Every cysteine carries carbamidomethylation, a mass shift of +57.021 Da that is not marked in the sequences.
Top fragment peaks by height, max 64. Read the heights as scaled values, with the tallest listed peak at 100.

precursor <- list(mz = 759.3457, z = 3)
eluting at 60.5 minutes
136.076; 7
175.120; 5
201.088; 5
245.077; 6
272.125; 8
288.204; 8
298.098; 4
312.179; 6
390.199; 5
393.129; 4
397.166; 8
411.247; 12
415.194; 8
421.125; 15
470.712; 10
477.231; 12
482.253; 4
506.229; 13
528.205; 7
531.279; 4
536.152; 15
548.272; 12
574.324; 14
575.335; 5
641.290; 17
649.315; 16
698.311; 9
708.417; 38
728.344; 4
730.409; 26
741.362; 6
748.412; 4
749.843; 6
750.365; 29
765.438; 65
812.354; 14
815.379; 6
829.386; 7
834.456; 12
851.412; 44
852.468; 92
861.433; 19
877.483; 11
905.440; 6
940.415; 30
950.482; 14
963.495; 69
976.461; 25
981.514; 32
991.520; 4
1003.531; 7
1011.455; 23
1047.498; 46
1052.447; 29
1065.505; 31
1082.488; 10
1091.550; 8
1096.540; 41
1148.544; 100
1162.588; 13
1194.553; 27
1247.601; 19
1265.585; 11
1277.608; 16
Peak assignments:
272.125 → internal-AAE
298.098 → b2
390.199 → y4
397.166 → b3
470.712 → b9++
477.231 → y5
506.229 → b10++
528.205 → b4
548.272 → y6
641.290 → b5
649.315 → y7
698.311 → b6
750.365 → y8
812.354 → b8
851.412 → y9
940.415 → b9
950.482 → y10
1011.455 → b10
1047.498 → y11-H2O
1065.505 → y11
1082.488 → b11
1194.553 → y12
1265.585 → y13
Match: CHVMLGGGQAAEDVTTTASGEGK
Probability: 0.90
Modifications: only the fixed ones | Molecular formula: C91H150N28O36S2 | Calculated monoisotopic mass: 2275.0209 Da | Precursor mass error: -2.5 ppm | Matched intensity: 34% | From protein: Eukaryotic translation initiation factor 3 subunit I (BN1205_083580, B9PTM0) | Residues: 252-274 | Taxon: Toxoplasma gondii | Order not shown by the fragments: C1-H2, G20-K23

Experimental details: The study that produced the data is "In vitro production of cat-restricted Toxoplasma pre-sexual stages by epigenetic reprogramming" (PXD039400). Organisms in this study: Homo sapiens and Toxoplasma gondii RH. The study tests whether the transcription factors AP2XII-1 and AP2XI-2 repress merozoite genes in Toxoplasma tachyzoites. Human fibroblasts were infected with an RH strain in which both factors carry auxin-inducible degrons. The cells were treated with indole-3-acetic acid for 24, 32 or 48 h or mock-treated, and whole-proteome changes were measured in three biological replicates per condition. Recorded for this sample: strain: RH AP2XII-1 mAID / AP2XI-2 mAID; material: infected human foreskin fibroblast cells; genotype: AP2XII-1 and AP2XI-2 conditional double knockdown (auxin-inducible degron); treatment: indole-3-acetic acid (AP2 depletion); time: 48 h; medium: DMEM with 10% fetal bovine serum. The digesting enzyme was trypsin. MS/MS acquired on Q Exactive HF.